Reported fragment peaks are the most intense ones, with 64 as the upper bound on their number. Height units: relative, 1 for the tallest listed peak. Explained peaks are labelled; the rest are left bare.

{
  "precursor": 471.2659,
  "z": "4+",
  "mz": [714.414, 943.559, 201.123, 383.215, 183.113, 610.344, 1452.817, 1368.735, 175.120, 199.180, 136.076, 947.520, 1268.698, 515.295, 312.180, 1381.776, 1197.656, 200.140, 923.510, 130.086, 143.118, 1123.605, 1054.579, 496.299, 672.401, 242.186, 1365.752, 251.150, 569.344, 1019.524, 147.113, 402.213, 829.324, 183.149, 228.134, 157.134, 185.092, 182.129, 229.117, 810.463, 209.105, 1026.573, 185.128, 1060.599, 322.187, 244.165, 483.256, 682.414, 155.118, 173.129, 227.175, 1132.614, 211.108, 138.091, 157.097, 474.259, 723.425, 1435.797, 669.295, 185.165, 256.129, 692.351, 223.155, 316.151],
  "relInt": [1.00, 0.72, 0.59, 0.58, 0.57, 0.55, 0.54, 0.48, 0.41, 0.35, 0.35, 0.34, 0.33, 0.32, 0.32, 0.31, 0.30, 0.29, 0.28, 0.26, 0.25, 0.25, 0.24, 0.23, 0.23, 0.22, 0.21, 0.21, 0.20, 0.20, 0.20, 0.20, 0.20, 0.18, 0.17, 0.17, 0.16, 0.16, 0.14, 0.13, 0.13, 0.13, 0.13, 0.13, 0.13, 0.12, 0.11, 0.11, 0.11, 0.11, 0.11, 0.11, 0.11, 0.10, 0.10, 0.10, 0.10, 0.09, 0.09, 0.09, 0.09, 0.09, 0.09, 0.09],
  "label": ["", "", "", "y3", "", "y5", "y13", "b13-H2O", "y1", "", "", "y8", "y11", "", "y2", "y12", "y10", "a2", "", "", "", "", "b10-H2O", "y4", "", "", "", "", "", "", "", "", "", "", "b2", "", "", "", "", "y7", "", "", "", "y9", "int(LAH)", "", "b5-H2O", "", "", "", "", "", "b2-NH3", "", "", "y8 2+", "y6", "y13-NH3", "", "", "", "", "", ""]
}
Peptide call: QVTTALAHLHSLNIAHR
Reliability: firm, 99%
Could also be: none
Calculated monoisotopic mass: 1881.0333 Da
Cleavages seen: 14 of 16
Protein match: non-specific serine/threonine protein kinase (NEMVEDRAFT_v1g207834, A7S729)
Position in protein: 128-144
Taxon: Nematostella vectensis
Stretches of unproven order: Q1-V2

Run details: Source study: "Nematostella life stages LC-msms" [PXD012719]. The sample under study is from Nematostella vectensis. Proteolysis was carried out with trypsin. Mass spectrometer: Q Exactive. Processing: isotope clusters collapsed and converted to charge 1; other peaks left as measured.